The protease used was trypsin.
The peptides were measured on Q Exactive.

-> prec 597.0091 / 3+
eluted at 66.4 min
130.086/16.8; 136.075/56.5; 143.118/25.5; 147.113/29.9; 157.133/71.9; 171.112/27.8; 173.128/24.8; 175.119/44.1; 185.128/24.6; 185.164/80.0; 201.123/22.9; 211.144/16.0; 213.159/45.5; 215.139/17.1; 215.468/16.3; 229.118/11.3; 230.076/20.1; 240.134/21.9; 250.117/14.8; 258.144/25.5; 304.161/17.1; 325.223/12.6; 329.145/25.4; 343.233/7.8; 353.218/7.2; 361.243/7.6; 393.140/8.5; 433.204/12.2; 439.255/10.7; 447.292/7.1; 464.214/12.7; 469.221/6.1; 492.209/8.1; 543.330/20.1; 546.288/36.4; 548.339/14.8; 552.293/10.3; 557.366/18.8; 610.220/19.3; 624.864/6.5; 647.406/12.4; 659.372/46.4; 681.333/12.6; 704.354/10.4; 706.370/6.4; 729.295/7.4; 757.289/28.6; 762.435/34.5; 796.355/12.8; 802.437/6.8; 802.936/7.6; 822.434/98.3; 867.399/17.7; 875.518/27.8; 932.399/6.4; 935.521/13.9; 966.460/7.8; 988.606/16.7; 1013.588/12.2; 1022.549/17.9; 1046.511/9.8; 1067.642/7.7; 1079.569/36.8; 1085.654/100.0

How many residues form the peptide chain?
A total of 16 residues.

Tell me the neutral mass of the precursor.
1788.005 Da, i.e. (m/z − 1.00728) × 3.

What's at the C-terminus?
K (lysine).

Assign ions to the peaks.
147.113 is y1, 447.292 is y4, 548.339 is y5, 647.406 is y6, 762.435 is y7, 875.518 is y8, 988.606 is y9, 1085.654 is y10, 543.330 is y10 2+, 624.864 is y11 2+, 213.159 is b2, 704.354 is b6, 130.086 is y1-NH3, 1067.642 is y10-H2O, 185.164 is a2, 329.145 is internal VDN, 393.140 is internal DNY, 439.255 is internal PLID, 492.209 is internal VDNY, 136.075 is Imm-Y

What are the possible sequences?
VLVDNYPLIDVTTAKK, probability 99%